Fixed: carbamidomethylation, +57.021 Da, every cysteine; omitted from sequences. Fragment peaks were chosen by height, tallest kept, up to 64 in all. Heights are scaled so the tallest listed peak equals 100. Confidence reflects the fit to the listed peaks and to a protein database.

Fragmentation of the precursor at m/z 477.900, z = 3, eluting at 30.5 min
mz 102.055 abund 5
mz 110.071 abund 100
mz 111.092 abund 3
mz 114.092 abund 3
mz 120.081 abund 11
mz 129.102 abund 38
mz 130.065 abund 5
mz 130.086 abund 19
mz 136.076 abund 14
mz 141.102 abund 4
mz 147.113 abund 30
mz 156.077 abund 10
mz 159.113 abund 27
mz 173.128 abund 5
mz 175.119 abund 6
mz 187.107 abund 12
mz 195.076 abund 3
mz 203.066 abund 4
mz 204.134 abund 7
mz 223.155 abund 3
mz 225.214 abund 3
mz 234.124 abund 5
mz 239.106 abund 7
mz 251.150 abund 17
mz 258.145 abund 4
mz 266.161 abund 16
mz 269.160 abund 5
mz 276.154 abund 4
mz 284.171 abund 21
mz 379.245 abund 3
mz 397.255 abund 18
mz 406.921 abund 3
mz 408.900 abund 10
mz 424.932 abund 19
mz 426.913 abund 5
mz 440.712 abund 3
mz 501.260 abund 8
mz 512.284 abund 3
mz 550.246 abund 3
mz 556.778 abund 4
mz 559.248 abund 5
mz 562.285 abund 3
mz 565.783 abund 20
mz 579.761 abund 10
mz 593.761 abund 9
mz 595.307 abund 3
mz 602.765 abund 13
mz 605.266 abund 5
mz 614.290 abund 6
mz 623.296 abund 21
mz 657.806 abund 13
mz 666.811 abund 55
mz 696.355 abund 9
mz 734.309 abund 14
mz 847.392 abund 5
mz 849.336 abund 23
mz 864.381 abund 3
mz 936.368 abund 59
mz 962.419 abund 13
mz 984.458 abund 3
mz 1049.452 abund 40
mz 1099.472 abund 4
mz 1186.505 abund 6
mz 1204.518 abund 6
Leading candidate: VSDEGRFEDLHK
Estimated probability: 99%
Not ruled out: none in contention
Theoretical neutral mass: 1430.6790 Da
Matched peaks: 147.113 [y1]; 284.171 [y2]; 397.255 [y3]; 512.284 [y4]; 501.260 [y8^2]; 565.783 [y9^2]; 623.296 [y10^2]; 666.811 [y11^2]; 187.107 [b2]; 129.102 [y1-H2O]; 130.086 [y1-NH3]; 266.161 [y2-H2O]; 379.245 [y3-H2O]; 556.778 [y9-H2O^2]; 614.290 [y10-H2O^2]; 657.806 [y11-H2O^2]; 159.113 [a2]; 203.066 [internal SD]; 223.155 [internal LH-CO]; 251.150 [internal LH]; 102.055 [E immonium]; 110.071 [H immonium]; 120.081 [F immonium]

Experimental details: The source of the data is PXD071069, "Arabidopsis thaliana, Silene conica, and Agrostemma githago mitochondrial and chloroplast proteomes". The sample: organism: Arabidopsis thaliana; strain: Col-0; material: purified chloroplasts from rosette leaves; time: about 9 weeks after sowing; medium: potting mix, short day (10 h light); extract: PreOmics iST lysis, S-trap tryptic digest. The proteins were cleaved with trypsin. How were the spectra acquired? On Q Exactive HF, using HCD.